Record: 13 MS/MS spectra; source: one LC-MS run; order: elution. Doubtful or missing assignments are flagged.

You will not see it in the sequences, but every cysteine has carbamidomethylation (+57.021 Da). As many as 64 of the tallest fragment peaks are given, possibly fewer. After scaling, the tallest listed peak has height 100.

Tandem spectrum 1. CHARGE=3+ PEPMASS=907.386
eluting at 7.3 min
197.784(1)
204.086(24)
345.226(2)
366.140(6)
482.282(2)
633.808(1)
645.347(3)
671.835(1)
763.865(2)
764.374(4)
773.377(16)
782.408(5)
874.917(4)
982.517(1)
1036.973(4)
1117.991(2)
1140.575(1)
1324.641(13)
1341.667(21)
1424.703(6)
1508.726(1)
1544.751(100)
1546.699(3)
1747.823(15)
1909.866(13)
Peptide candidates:
* SN[Glycan:HexNAc2Hex6]GTSIHYHGLR - probable
Calculated monoisotopic mass: 2719.1342 Da | Matched intensity: 77% | Organism: Sordaria macrospora | Observed mass: 2719.136 Da | Residues the ladder does not order: S1-N2, G3-T4, S5-I6, G10-R12
Fragment matches: HexNAc oxonium 204.086 | y3+ 345.226 | HexHexNAc oxonium 366.140 | y4+ 482.282 | y5+ 645.347 | y6+ 782.408 | y8+ 982.517 | y10+ 1140.575 | Y0+ 1341.667 | Y1+ 1544.751 | Y2+ 1747.823 | Y3+ 1909.866

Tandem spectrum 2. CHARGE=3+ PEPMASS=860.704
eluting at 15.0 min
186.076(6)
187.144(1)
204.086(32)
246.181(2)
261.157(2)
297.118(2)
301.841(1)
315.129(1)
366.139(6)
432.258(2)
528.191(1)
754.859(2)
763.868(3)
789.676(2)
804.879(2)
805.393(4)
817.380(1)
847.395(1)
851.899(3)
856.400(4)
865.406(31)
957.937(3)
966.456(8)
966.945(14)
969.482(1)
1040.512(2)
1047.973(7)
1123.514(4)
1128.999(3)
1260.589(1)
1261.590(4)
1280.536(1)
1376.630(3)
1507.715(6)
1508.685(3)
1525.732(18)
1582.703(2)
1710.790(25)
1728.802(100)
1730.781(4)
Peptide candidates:
* EGQYKAN[Glycan:HexNAc2Hex4]SSEWVK - probable
Calculated monoisotopic mass: 2579.0909 Da | Matched intensity: 56% | Organism: Sordaria macrospora | Observed mass: 2579.090 Da | Residues the ladder does not order: E1-Q3, Y4-E10, V12-K13
Fragment matches: HexNAc-H2O oxonium 186.076 | HexNAc oxonium 204.086 | y2+ 246.181 | b3-H2O+ 297.118 | b3+ 315.129 | HexHexNAc oxonium 366.139 | y3+ 432.258 | Hex2HexNAc oxonium 528.191 | Y2++ 966.456 | b11+ 1280.536 | Y0+ 1525.732 | Y1+ 1728.802

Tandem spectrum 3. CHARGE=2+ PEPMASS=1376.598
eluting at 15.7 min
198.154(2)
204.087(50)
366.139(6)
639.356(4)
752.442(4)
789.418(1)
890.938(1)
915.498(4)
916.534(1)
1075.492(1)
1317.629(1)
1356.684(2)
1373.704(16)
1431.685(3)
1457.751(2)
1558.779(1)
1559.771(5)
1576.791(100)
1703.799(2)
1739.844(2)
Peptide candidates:
* GN[Glycan:HexNAc2Hex6]SSLYLHQNIK - probable
Calculated monoisotopic mass: 2751.1856 Da | Matched intensity: 88% | Organism: Sordaria macrospora | Observed mass: 2751.181 Da | Residues the ladder does not order: G1-L5, H8-K12
Fragment matches: HexNAc oxonium 204.087 | HexHexNAc oxonium 366.139 | y5+ 639.356 | y6+ 752.442 | y7+ 915.498 | Y0+ 1373.704 | Y1+ 1576.791

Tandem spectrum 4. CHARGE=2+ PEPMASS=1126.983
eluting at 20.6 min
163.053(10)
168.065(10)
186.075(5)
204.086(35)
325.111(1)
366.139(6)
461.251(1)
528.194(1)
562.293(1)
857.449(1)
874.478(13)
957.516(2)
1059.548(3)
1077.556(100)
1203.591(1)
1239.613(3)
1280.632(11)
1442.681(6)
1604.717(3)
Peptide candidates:
* VN[Glycan:HexNAc2Hex6]VTQWK - probable
Calculated monoisotopic mass: 2251.9465 Da | Matched intensity: 90% | Organism: Sordaria macrospora | Observed mass: 2251.951 Da | Residues the ladder does not order: V1-V3, Q5-K7
Fragment matches: HexNAc-2H2O oxonium 168.065 | HexNAc-H2O oxonium 186.075 | HexNAc oxonium 204.086 | HexHexNAc oxonium 366.139 | y3+ 461.251 | Hex2HexNAc oxonium 528.194 | y4+ 562.293 | Y0+ 874.478 | Y1+ 1077.556 | Y2+ 1280.632 | Y3+ 1442.681 | Y4+ 1604.717

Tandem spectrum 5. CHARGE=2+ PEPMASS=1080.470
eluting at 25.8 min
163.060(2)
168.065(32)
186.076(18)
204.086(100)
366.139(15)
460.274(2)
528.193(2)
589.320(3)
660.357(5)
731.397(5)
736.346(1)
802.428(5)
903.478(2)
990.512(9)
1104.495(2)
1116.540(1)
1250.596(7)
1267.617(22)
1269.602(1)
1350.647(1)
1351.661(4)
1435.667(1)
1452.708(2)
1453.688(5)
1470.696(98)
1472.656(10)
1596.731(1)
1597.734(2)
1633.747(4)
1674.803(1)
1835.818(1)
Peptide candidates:
* YN[Glycan:HexNAc2Hex3]STAAAEELAK - probable
Calculated monoisotopic mass: 2158.9264 Da | Matched intensity: 88% | Organism: Sordaria macrospora | Observed mass: 2158.925 Da | Residues the ladder does not order: Y1-N2, E9-K12
Fragment matches: HexNAc-2H2O oxonium 168.065 | HexNAc-H2O oxonium 186.076 | HexNAc oxonium 204.086 | HexHexNAc oxonium 366.139 | y4+ 460.274 | Hex2HexNAc oxonium 528.193 | y5+ 589.320 | y6+ 660.357 | y7+ 731.397 | y8+ 802.428 | y9+ 903.478 | y10+ 990.512 | b11-NH3+ 1104.495 | Y0+ 1267.617 | Y1+ 1470.696 | Y3+ 1835.818

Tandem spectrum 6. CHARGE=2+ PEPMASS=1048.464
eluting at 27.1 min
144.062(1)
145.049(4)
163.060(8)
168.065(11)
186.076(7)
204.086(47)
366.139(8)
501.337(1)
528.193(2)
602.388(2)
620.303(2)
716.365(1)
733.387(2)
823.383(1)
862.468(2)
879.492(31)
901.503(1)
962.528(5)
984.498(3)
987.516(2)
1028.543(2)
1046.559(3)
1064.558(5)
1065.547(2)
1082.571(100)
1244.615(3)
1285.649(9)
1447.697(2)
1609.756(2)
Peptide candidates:
* N[Glycan:HexNAc2Hex5]YTQLLK - probable
Calculated monoisotopic mass: 2094.9090 Da | Matched intensity: 85% | Organism: Sordaria macrospora | Observed mass: 2094.913 Da | Residues the ladder does not order: N1-Y2, Q4-L5
Fragment matches: HexNAc-2H2O oxonium 168.065 | HexNAc-H2O oxonium 186.076 | HexNAc oxonium 204.086 | HexHexNAc oxonium 366.139 | y4+ 501.337 | Hex2HexNAc oxonium 528.193 | y5+ 602.388 | b5+ 620.303 | b6-NH3+ 716.365 | b6+ 733.387 | Y0+ 879.492 | Y1+ 1082.571 | Y2+ 1285.649 | Y3+ 1447.697 | Y4+ 1609.756

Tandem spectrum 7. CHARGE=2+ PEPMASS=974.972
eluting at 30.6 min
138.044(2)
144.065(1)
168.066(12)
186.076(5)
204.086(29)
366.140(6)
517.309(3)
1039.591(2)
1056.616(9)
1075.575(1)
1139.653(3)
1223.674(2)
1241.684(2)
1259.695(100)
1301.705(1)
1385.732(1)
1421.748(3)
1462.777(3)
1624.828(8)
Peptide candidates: unidentified
Observed mass: 1947.929 Da

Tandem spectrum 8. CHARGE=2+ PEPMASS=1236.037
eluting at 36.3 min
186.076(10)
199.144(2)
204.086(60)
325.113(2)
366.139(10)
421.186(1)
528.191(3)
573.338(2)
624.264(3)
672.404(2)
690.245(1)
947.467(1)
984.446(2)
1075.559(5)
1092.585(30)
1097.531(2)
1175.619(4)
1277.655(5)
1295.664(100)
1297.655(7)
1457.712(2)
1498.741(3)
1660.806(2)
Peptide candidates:
* VVINFVCN[Glycan:HexNAc2Hex6]K - probable
Calculated monoisotopic mass: 2470.0554 Da | Matched intensity: 87% | Organism: Sordaria macrospora | Observed mass: 2470.059 Da | Residues the ladder does not order: I3-F5, C7-K9
Fragment matches: HexNAc-H2O oxonium 186.076 | b2+ 199.144 | HexNAc oxonium 204.086 | HexHexNAc oxonium 366.139 | y3+ 421.186 | Hex2HexNAc oxonium 528.191 | b5+ 573.338 | b6+ 672.404 | Y0+ 1092.585 | Y1+ 1295.664 | Y2+ 1498.741 | Y3+ 1660.806

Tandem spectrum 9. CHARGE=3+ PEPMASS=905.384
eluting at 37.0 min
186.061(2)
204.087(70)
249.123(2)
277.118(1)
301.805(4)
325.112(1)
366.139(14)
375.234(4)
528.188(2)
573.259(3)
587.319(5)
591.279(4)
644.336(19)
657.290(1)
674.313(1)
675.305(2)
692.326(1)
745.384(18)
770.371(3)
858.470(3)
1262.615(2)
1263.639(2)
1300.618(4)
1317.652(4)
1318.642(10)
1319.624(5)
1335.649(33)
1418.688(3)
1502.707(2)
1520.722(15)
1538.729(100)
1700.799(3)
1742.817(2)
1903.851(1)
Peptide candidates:
* EFSN[Glycan:HexNAc2Hex6]LTGPDSIR - probable
Calculated monoisotopic mass: 2713.1223 Da | Matched intensity: 81% | Organism: Sordaria macrospora | Observed mass: 2713.130 Da | Residues the ladder does not order: E1-F2, S3-N4, P8-D9, S10-R12
Fragment matches: HexNAc oxonium 204.087 | a2+ 249.123 | b2+ 277.118 | HexHexNAc oxonium 366.139 | y3+ 375.234 | Hex2HexNAc oxonium 528.188 | y5+ 587.319 | b5+ 591.279 | y6+ 644.336 | b6-H2O+ 674.313 | b6-NH3+ 675.305 | b6+ 692.326 | y7+ 745.384 | y8+ 858.470 | Y0+ 1335.649 | Y1+ 1538.729 | Y3+ 1903.851

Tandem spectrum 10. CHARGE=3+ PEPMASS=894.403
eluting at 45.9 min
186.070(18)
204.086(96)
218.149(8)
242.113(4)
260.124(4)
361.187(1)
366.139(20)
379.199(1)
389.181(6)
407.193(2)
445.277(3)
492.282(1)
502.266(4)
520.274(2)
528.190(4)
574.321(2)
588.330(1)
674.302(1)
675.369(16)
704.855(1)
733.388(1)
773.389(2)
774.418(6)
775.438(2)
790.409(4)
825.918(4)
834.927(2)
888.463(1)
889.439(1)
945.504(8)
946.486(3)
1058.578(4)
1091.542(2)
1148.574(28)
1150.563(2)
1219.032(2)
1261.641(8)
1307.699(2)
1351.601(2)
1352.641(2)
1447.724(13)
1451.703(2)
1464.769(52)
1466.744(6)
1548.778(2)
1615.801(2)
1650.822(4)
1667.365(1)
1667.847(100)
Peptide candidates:
* SATFLGN[Glycan:HexNAc2Hex5]VTEQVAK - probable
Calculated monoisotopic mass: 2680.1849 Da | Matched intensity: 80% | Organism: Sordaria macrospora | Observed mass: 2680.187 Da | Residues the ladder does not order: S1-T3, N7-V8, A13-K14
Fragment matches: HexNAc oxonium 204.086 | y2+ 218.149 | b3-H2O+ 242.113 | b3+ 260.124 | HexHexNAc oxonium 366.139 | a4+ 379.199 | b4-H2O+ 389.181 | b4+ 407.193 | y4+ 445.277 | a5+ 492.282 | b5-H2O+ 502.266 | b5+ 520.274 | Hex2HexNAc oxonium 528.190 | y5+ 574.321 | b7-NH3+ 674.302 | y6+ 675.369 | b8-NH3+ 773.389 | b8+ 790.409 | y8+ 888.463 | y9+ 945.504 | y10+ 1058.578 | b11+ 1148.574 | Y0+ 1464.769 | Y1+ 1667.847

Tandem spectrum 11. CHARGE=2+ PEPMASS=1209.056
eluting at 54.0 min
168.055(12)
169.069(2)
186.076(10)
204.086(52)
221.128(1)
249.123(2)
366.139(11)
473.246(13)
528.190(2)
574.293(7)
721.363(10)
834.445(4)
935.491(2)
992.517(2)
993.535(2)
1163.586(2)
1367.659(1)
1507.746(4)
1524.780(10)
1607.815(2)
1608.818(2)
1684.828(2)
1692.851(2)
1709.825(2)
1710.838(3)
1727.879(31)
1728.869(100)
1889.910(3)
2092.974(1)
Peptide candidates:
* TFLGN[Glycan:HexNAc2Hex3]GTIFTPNSR - probable
Calculated monoisotopic mass: 2416.0905 Da | Matched intensity: 44% | Organism: Sordaria macrospora | Observed mass: 2416.097 Da | Residues the ladder does not order: T1-F2, G4-N5, P11-R14
Fragment matches: HexNAc-H2O oxonium 186.076 | HexNAc oxonium 204.086 | a2+ 221.128 | b2+ 249.123 | HexHexNAc oxonium 366.139 | y4+ 473.246 | Hex2HexNAc oxonium 528.190 | y5+ 574.293 | y6+ 721.363 | y7+ 834.445 | y8+ 935.491 | y9+ 992.517 | y11+ 1163.586 | Y0+ 1524.780 | Y3+ 2092.974

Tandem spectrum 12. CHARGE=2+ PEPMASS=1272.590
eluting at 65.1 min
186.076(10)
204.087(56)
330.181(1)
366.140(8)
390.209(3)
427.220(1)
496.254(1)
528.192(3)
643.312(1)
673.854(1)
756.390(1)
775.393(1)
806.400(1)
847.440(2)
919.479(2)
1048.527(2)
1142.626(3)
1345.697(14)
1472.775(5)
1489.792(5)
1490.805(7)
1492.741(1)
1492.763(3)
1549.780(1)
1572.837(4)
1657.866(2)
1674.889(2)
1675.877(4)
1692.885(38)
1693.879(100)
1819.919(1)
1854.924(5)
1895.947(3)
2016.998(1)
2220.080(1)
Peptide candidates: not identified
Observed mass: 2543.165 Da

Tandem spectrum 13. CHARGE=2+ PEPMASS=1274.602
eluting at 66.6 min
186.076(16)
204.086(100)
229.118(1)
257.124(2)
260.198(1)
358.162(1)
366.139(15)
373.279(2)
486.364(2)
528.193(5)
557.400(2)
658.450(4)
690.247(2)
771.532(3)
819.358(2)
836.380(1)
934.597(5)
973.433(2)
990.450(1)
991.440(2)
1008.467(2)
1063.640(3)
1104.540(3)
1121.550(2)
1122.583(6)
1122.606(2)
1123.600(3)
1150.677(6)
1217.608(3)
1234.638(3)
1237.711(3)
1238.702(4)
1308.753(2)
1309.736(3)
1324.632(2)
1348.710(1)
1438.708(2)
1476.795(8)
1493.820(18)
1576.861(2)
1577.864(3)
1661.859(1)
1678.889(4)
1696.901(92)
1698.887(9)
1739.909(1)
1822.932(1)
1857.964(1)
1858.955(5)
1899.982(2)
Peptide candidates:
* AN[Glycan:HexNAc2Hex4]ASSEYLTALLIK - probable
Calculated monoisotopic mass: 2547.1838 Da | Matched intensity: 82% | Organism: Sordaria macrospora | Observed mass: 2547.189 Da | Residues the ladder does not order: A1-N2, I13-K14
Fragment matches: HexNAc-H2O oxonium 186.076 | HexNAc oxonium 204.086 | b3+ 257.124 | y2+ 260.198 | HexHexNAc oxonium 366.139 | y3+ 373.279 | y4+ 486.364 | Hex2HexNAc oxonium 528.193 | y5+ 557.400 | y6+ 658.450 | y7+ 771.532 | b8-NH3+ 819.358 | b8+ 836.380 | y8+ 934.597 | b10-H2O+ 990.450 | b10-NH3+ 991.440 | b10+ 1008.467 | y9+ 1063.640 | b11-NH3+ 1104.540 | b11+ 1121.550 | y10+ 1150.677 | b12-NH3+ 1217.608 | b12+ 1234.638 | y11+ 1237.711 | y12+ 1308.753 | Y0+ 1493.820 | Y1+ 1696.901 | Y2+ 1899.982

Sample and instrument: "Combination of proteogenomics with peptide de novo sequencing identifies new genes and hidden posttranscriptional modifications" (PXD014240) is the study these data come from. Material from Sordaria macrospora was analysed. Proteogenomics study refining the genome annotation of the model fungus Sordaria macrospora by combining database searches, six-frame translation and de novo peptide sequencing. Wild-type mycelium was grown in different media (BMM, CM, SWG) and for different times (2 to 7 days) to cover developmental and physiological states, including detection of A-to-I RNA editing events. The sample: strain: R19027 (wild type); genotype: wild type; genome: PRJNA391581; material: mycelium; time: 7 days; medium: BMM liquid medium; method: trypsin digestion, pH 8. Proteins were cut into peptides with trypsin.